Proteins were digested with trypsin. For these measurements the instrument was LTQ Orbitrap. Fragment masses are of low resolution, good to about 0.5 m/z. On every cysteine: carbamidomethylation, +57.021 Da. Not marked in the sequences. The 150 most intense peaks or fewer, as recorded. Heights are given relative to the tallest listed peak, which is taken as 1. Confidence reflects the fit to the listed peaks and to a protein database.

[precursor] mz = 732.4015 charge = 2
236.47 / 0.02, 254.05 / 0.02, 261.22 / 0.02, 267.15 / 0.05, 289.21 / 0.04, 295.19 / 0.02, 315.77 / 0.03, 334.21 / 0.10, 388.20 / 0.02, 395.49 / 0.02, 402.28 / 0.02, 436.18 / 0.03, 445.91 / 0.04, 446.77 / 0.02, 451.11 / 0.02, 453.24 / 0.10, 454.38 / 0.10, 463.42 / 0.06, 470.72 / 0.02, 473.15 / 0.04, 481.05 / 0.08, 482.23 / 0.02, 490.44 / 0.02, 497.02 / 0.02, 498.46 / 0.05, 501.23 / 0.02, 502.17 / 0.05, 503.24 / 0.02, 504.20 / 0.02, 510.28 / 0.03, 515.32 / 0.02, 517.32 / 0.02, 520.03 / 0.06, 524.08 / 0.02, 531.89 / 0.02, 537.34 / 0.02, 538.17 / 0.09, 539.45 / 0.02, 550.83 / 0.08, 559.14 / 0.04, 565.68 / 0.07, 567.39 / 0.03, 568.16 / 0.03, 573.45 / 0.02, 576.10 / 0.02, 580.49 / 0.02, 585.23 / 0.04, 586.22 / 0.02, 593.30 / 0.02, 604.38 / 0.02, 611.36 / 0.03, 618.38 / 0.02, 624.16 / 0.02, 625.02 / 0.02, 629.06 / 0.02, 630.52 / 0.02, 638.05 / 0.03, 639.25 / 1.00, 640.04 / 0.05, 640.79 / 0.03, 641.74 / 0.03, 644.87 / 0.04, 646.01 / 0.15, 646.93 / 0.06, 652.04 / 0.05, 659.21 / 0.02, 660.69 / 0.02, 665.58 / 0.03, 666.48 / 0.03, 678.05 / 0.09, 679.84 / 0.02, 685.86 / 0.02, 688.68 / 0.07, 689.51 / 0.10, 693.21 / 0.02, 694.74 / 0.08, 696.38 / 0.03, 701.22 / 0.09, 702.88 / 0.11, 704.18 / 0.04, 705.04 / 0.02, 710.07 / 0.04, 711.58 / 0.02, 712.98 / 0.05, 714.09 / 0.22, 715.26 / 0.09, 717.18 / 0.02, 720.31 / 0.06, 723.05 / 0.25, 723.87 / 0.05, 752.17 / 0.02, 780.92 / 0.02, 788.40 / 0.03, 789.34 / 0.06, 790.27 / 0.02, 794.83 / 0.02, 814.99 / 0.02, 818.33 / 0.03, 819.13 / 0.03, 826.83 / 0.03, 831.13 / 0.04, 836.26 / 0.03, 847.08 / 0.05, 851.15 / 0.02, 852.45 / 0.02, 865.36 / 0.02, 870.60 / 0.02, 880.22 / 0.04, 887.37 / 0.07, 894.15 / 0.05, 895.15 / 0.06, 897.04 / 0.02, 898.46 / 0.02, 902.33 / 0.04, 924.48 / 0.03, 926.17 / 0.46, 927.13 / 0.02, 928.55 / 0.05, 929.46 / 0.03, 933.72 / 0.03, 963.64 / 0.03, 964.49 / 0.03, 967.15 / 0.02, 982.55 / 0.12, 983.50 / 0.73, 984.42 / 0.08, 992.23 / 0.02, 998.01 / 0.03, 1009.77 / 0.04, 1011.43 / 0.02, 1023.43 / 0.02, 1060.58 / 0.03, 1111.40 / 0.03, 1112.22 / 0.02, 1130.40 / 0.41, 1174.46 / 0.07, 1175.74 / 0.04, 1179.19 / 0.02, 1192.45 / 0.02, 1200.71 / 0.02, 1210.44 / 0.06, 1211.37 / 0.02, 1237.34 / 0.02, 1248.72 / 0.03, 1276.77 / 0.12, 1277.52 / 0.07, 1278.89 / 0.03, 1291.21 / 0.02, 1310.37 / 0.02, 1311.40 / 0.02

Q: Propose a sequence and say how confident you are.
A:
  SVFFGPDFITVTK(+6) - 99%

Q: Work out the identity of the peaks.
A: {"454.38": "y4", "714.09": "y6", "926.17": "y8", "983.50": "y9", "1130.40": "y10", "1277.52": "y11", "639.25": "y11 2+", "334.21": "b3", "481.05": "b4", "538.17": "b5", "1111.40": "b10", "1210.44": "b11", "1311.40": "b12", "436.18": "y4-H2O", "696.38": "y6-H2O", "520.03": "b5-H2O", "992.23": "b9-H2O", "453.24": "a4", "723.05": "p-H2O 2+", "482.23": "b4 M+1", "715.26": "y6 M+1", "927.13": "y8 M+1", "984.42": "y9 M+1", "1112.22": "b10 M+1", "1211.37": "b11 M+1"}

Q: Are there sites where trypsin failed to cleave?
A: Zero.